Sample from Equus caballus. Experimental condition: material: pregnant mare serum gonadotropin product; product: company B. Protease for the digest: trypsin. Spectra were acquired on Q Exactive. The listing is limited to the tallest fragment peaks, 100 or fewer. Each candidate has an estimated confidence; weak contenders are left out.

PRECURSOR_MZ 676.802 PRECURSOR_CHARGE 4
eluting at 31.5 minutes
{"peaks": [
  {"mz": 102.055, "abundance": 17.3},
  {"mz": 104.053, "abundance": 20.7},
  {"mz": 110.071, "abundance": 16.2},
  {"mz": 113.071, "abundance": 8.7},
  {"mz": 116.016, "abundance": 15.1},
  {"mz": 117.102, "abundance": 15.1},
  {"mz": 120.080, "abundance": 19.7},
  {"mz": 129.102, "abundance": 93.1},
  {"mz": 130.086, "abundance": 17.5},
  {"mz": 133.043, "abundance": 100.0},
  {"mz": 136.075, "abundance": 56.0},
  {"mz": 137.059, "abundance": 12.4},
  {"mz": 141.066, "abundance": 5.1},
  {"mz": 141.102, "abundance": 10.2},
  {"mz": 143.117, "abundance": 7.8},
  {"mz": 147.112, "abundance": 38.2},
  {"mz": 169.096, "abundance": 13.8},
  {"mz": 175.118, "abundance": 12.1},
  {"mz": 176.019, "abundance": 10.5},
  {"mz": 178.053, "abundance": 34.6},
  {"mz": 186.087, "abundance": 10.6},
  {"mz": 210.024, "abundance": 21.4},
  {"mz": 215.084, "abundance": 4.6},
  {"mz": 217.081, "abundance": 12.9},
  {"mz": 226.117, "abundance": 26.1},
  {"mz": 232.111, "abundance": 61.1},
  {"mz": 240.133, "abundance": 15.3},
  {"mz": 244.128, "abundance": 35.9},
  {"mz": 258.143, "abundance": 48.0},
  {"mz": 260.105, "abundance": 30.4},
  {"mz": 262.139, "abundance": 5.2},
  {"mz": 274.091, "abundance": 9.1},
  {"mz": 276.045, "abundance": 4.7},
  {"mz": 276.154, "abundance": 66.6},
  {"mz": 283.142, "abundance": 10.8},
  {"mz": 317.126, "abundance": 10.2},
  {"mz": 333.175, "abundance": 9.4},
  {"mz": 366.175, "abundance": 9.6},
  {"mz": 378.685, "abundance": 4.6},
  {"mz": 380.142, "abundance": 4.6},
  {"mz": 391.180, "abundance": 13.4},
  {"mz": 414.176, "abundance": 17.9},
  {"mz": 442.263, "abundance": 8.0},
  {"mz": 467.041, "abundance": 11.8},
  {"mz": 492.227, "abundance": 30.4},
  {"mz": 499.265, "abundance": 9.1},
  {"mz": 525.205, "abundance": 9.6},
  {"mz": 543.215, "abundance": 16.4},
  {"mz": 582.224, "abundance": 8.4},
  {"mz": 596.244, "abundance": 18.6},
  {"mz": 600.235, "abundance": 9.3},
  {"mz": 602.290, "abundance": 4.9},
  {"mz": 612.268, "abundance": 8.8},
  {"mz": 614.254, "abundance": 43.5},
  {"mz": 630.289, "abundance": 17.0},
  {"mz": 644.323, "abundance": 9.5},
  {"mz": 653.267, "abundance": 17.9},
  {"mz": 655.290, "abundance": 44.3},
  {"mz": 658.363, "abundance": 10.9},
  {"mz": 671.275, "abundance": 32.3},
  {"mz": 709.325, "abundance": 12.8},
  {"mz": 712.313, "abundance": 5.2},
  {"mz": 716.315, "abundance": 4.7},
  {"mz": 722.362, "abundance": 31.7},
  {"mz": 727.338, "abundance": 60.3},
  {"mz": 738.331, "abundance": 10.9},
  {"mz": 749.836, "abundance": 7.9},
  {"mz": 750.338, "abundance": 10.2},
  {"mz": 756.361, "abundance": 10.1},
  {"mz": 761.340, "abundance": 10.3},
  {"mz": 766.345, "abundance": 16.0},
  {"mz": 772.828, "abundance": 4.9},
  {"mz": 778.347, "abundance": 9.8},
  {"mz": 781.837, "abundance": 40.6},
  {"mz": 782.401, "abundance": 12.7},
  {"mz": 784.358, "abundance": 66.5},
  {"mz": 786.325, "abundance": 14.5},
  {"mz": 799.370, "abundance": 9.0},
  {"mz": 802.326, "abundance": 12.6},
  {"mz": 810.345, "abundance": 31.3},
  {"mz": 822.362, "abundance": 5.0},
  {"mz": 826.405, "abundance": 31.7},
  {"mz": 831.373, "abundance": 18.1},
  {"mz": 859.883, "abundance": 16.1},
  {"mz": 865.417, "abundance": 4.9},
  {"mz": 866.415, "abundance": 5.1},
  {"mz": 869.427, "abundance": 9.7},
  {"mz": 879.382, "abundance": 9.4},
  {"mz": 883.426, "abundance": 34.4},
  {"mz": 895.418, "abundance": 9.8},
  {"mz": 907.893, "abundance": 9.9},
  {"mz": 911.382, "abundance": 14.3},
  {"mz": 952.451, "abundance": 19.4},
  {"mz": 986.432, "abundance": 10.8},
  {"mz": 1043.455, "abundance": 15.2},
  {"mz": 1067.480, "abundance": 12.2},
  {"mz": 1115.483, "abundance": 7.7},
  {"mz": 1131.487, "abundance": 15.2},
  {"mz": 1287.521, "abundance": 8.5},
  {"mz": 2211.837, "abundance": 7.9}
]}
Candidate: EFHEAIVC[Carbamidomethyl]VGMD[Carbamidomethyl]KSEIM[Oxidation]YTDEK (confidence 30%); else EFHE[Carbamidomethyl]AIVC[Carbamidomethyl]VGMDKSEIM[Oxidation]YTDEK (confidence 20%); else EFH[Carbamidomethyl]EAIVC[Carbamidomethyl]VGMDKSEIM[Oxidation]YTDEK (confidence 5%); else EFHEAIVC[Carbamidomethyl]VGMDK[Carbamidomethyl]SEIM[Oxidation]YTDEK (confidence 5%)
Ion assignments for the first candidate: 102.055 (a1), 104.053 (immonium M), 110.071 (immonium H), 120.080 (immonium F), 129.102 (y1-H2O), 130.086 (y1-NH3), 133.043 (immonium C(cam)), 136.075 (immonium Y), 147.112 (y1), 217.081 (int(SE)), 232.111 (int(VC[Carbamidomethyl]-CO)), 258.143 (y2-H2O), 260.105 (int(VC[Carbamidomethyl])), 276.154 (y2), 317.126 (int(C[Carbamidomethyl]VG)), 380.142 (int(YTD)), 391.180 (y3), 414.176 (b3), 492.227 (y4), 525.205 (b4-H2O), 543.215 (b4), 596.244 (b5-H2O), 614.254 (b5), 630.289 (y10^2+), 655.290 (y5), 709.325 (b6-H2O), 716.315 (y11^2+), 727.338 (b6), 738.331 (b18^3+), 749.836 (y12-CH4SO^2+), 750.338 (y12-CH4SO^2+ 13C), 772.828 (y12-H2O^2+), 778.347 (b13-H2O^2+), 781.837 (y12^2+), 802.326 (y6), 810.345 (y13^2+), 822.362 (b14-NH3^2+), 826.405 (b7), 859.883 (y14^2+), 986.432 (b8), 1067.480 (y9-CH4SO), 1131.487 (y9)